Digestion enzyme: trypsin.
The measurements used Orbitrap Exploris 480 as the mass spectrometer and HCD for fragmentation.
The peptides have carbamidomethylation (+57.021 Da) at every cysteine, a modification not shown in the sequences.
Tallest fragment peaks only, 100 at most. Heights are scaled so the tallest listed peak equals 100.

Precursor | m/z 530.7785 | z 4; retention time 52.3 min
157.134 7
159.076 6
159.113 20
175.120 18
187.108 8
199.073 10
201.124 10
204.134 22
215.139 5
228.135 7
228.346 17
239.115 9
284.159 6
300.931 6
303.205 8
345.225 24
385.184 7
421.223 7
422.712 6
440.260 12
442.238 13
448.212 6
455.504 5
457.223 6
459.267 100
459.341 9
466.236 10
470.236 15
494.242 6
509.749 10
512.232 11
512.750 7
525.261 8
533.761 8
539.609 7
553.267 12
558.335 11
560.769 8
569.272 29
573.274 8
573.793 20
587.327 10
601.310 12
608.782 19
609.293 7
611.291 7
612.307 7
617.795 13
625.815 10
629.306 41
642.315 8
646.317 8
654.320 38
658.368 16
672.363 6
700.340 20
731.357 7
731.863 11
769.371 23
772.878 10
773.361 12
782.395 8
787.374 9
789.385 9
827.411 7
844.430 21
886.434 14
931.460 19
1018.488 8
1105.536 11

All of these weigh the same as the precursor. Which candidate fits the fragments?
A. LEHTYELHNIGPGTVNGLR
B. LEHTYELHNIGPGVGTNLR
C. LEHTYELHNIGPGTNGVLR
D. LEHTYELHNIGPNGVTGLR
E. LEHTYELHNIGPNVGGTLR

Candidate A, LEHTYELHNIGPGTVNGLR.

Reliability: 0.99
Fragment assignments:
- 175.120: y1
- 345.225: y3
- 459.267: y4
- 558.335: y5
- 773.361: b6
- 886.434: b7
- 569.272: b9 2+
- 625.815: b10 2+
- 654.320: b11 2+
- 731.357: b13 2+
- 442.238: y4-NH3
- 772.878: b14-H2O 2+
- 215.139: a2
- 731.863: b13 2+ iso1
Apparently also in the isolation window: HTFSGVASVESSSGEAFHVGK, charge 4, m/z 530.76; its peaks: y2 204.134, b2 239.115, y3 303.205, y4 440.260, y5 587.327, b6 629.306, y6 658.368, b7 700.340, b8 787.374, y8 844.430, y9 931.460, y11 1105.536